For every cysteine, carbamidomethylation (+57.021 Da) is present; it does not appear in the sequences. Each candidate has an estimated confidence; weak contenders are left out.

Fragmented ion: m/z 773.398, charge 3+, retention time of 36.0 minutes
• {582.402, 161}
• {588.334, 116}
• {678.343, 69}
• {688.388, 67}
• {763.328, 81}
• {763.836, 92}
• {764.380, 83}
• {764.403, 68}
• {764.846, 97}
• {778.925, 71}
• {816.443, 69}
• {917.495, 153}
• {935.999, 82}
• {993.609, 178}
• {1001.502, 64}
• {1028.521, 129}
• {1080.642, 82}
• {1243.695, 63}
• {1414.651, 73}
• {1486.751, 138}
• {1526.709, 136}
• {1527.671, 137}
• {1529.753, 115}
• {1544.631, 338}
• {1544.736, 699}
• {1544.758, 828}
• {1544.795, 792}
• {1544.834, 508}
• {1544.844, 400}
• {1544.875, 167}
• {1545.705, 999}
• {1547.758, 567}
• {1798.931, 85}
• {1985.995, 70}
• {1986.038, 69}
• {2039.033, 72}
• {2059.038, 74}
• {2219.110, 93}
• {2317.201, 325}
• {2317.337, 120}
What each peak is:
y5: 582.402
y9: 993.609
y10 +S: 1080.642
y11 +Y: 1243.695
y14 2+ +PSE: 778.925
y17 +AGN: 1798.931
y20 2+ +AN(deam)A: 1028.521
y21 +Y: 2219.110
y20-NH3: 2039.033
Peptide: VYAN(deam)AAGNPSEYSPSNIPLKPK, 65%; else VYANAAGN(deam)PSEYSPSNIPLKPK, 20%

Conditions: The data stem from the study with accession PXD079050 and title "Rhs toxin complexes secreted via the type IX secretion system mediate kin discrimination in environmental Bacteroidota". Taxonomy: Chryseobacterium nematophagum. The enzyme used for digestion was trypsin. Data were collected on timsTOF HT.